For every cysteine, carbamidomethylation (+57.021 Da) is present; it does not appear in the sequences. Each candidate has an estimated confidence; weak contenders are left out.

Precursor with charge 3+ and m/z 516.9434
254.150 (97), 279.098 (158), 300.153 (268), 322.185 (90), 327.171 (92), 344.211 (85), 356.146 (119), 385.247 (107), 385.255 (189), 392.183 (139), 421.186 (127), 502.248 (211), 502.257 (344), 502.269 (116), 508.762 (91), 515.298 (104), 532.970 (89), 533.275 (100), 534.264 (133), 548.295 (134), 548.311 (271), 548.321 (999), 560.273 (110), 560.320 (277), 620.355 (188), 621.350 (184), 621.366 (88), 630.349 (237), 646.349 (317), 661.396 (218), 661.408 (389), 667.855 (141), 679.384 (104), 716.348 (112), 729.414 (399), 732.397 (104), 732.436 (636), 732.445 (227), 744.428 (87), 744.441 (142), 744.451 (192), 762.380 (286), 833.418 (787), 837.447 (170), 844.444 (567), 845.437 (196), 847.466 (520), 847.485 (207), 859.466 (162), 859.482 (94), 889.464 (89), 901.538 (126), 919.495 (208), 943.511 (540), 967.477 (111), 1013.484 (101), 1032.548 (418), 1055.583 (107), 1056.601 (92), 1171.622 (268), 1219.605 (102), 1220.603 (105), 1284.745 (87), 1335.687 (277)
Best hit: TLYDLVDVKPEEK
How sure: 0.99
Modifications: none
Calculated monoisotopic mass: 1547.8083 Da
Order taken from the database: T1-L2, P10-K13
Peak assignments:
  502.248 y4
  630.349 y5
  667.855 y11++
  729.414 y6
  844.444 y7
  919.495 b8
  943.511 y8
  1056.601 y9
  1171.622 y10

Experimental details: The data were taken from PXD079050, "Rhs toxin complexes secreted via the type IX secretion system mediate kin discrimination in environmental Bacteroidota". Species of origin: Chryseobacterium nematophagum. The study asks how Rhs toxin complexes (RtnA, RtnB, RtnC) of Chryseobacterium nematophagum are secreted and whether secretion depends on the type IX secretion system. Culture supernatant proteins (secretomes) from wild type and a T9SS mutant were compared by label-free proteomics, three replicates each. Experimental condition: material: culture supernatant (secreted proteins); time: overnight culture; extract: TCA precipitation. The digestion used trypsin. The experiment used timsTOF HT as its mass spectrometer.